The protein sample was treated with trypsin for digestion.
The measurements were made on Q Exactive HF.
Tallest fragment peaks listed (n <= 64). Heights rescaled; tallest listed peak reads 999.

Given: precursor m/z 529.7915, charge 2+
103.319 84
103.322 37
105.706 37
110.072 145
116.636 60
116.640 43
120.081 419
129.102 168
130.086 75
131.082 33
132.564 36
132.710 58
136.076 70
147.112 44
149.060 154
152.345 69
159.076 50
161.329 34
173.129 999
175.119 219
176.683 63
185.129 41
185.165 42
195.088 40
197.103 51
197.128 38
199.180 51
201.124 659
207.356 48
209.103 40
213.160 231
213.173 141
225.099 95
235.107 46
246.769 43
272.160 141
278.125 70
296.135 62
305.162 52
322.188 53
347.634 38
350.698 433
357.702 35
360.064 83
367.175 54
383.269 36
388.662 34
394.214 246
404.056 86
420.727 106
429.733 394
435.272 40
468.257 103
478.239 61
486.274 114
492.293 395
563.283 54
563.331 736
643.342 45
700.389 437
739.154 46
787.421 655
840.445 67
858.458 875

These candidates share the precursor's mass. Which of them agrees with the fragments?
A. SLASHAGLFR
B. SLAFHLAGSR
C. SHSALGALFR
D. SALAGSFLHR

Choose A, SLASHAGLFR. Ion types: b and y; matched: 14 for A, 8 for B, 6 for C and 6 for D.

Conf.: 99%
Matched peaks:
mz,ion
110.072,Imm-H
120.081,Imm-F
131.082,AS-CO internal
159.076,AS internal
173.129,a2
175.119,y1
185.129,LA internal
197.103,SH-CO internal
201.124,b2
209.103,HA internal
225.099,SH internal
272.160,b3
278.125,ASH-H2O internal
296.135,ASH internal
305.162,y2-NH3
322.188,y2
350.698,y6++
367.175,ASHA internal
394.214,y7++
420.727,y8-H2O++
429.733,y8++
435.272,y3
478.239,b5-H2O
486.274,y9++
492.293,y4
563.331,y5
700.389,y6
787.421,y7
840.445,y8-H2O
858.458,y8